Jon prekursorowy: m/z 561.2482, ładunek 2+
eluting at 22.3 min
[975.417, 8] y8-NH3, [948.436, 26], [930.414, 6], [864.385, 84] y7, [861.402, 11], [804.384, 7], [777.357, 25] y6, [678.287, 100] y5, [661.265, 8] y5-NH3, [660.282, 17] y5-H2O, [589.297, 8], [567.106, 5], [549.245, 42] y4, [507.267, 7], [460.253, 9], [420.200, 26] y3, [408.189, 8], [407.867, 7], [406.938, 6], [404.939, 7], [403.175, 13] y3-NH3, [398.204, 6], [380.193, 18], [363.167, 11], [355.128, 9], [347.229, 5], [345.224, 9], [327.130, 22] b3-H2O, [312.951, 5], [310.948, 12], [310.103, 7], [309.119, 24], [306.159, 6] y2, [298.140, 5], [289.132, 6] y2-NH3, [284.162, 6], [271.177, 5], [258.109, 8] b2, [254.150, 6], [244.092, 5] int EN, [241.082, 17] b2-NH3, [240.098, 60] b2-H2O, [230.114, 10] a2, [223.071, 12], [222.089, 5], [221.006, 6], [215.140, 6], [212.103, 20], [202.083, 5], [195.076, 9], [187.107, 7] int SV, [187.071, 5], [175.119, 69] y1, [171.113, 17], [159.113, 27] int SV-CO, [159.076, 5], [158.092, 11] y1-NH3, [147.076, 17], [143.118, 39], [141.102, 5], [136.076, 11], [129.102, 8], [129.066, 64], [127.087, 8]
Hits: {"EQSVEENMR": 0.99}
PTMs: none | Chemical formula: C43H72N14O19S | Monoisotopic mass: 1120.4819 Da | Mass error: -0.0 ppm | Cleavages seen: 7 of 8 | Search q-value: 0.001

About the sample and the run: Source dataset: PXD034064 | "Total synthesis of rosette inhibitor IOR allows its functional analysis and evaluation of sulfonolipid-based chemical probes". Proteins were cut into peptides with trypsin.